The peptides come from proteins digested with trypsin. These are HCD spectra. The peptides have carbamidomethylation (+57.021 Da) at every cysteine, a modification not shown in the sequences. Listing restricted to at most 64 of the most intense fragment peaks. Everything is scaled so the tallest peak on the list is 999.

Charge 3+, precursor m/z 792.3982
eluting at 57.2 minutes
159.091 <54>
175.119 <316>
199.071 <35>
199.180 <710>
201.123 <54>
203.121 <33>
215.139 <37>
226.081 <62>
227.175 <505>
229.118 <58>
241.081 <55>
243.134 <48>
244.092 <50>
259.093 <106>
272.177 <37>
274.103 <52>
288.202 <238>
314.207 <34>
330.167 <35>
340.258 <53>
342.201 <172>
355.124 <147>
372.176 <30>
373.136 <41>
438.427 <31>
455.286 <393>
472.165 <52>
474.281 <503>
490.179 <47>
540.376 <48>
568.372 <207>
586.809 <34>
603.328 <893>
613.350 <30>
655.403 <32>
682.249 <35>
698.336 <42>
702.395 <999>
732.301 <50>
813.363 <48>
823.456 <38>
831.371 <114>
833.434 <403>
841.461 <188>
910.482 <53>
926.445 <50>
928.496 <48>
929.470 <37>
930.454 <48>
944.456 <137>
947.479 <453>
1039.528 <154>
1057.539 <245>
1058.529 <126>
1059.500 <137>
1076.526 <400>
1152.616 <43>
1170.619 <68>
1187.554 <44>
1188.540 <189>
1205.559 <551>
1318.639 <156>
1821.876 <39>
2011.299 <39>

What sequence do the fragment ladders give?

A precursor at m/z 792.3982 with charge 3+ means a neutral mass of 2374.173 Da.

The y-ion series, read from the C-terminus, with a start of 19.018 (water plus a proton):
y1 175.119: +156.101 = R
y2 288.202: +113.083 = L/I
y3 474.281: +186.079 = W
y4 603.328: +129.047 = E
y5 702.395: +99.067 = V
y6 833.434: +131.039 = M
y7 947.479: +114.045 = N
y8 1076.526: +129.047 = E
y9 1205.559: +129.033 = E
y10 1318.639: +113.080 = L/I
The gap from the last y ion to the whole peptide (MH+) is 1056.54, which corresponds to an unassigned stretch

Take a proton (1.007) as the start and read the b series from the N-terminus:
b2 227.175: +226.168 = possibly L/I + L/I
b3 340.258: +113.083 = L/I
b4 455.286: +115.028 = D
b5 568.372: +113.086 = L/I
b6 655.403: +87.031 = S
b8 841.461: +186.058 = a gap that may be A + D, or E + G (this step gives no order)
b9 928.496: +87.035 = S
b10 1057.539: +129.043 = E
b11 1170.619: +113.080 = L/I

Together the steps give (226.168 Da)LDLS(186.058 Da)SELEENMVEWLR, with each open stretch written as its mass. Mass does not tell L from I, so L stands for either.

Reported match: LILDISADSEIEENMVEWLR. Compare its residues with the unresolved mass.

- LI: calculated 226.168, observed 226.168
- AD: calculated 186.064, observed 186.058
Peptide mass: 2374.173 Da (calculated).

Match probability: 99%
Peak annotations:
175.12: y1
288.20: y2
474.28: y3
603.33: y4
702.40: y5
833.43: y6
947.48: y7
1076.53: y8
1205.56: y9
1318.64: y10
227.18: b2
340.26: b3
455.29: b4
568.37: b5
655.40: b6
841.46: b8
928.50: b9
1057.54: b10
1170.62: b11
929.47: y7-H2O
930.45: y7-NH3
1059.50: y8-NH3
1187.55: y9-H2O
1188.54: y9-NH3
823.46: b8-H2O
910.48: b9-H2O
1039.53: b10-H2O
1152.62: b11-H2O
199.18: a2
540.38: a5
201.12: internal IS
215.14: internal EI-CO
226.08: internal EN-H2O
229.12: internal LD
241.08: internal EE-H2O
243.13: internal EI
244.09: internal EN
259.09: internal EE
274.10: internal SAD
330.17: internal SEI
342.20: internal ILD
355.12: internal EEN-H2O
372.18: internal EIE
373.14: internal EEN
159.09: imm W